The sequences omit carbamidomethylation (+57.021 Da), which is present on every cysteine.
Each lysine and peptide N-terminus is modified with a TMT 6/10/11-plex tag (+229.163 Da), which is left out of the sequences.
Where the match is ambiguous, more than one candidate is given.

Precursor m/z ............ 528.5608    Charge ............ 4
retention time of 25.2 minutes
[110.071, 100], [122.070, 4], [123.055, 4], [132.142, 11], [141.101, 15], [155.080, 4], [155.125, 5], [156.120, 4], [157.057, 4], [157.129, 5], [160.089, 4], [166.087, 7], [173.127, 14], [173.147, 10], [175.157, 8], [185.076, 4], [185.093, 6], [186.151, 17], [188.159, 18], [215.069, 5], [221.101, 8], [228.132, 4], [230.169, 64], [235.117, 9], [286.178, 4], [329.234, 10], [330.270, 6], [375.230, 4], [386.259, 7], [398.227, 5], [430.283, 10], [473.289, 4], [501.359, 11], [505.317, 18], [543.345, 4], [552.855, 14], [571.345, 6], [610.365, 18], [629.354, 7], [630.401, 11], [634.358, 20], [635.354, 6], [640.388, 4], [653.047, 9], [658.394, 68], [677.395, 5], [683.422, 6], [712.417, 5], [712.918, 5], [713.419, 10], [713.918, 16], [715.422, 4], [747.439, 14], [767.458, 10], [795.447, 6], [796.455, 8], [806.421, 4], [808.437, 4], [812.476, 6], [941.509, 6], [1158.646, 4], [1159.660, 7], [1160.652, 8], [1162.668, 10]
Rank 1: VTVEHPDKLEEK, firm
Formula: C86[13C]12H162N19[15N]3O28
Monoisotopic mass: 2110.2243 Da
Intensity explained: 57%
Cleavages seen: 9 of 11
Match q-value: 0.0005
Order not fixed by the main ion series: V3-E4, E11-K12
Labelled peaks:
110.071,immonium H
230.169,whole tag
235.117,internal HP
329.234,b1
398.227,b5++
430.283,b2
473.289,internal DK
501.359,a3
505.317,y2
552.855,y5++
610.365,y6++
630.401,a4
634.358,y3
640.388,b4-H2O
658.394,b4
683.422,internal PDKL
747.439,y4
767.458,a5
795.447,b5
941.509,internal PDKLEE

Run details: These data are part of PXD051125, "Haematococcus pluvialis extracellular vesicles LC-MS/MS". Sample details: organism: Haematococcus pluvialis; material: extracellular vesicles from culture medium; treatment: high light (350 µmol/m2/s) and sodium acetate (45 mM) stress; extract: exosome protein extraction kit, tryptic peptides; method: TMT labelling, HPLC fractionation, LC-MS/MS. Peptides were generated by digestion with trypsin.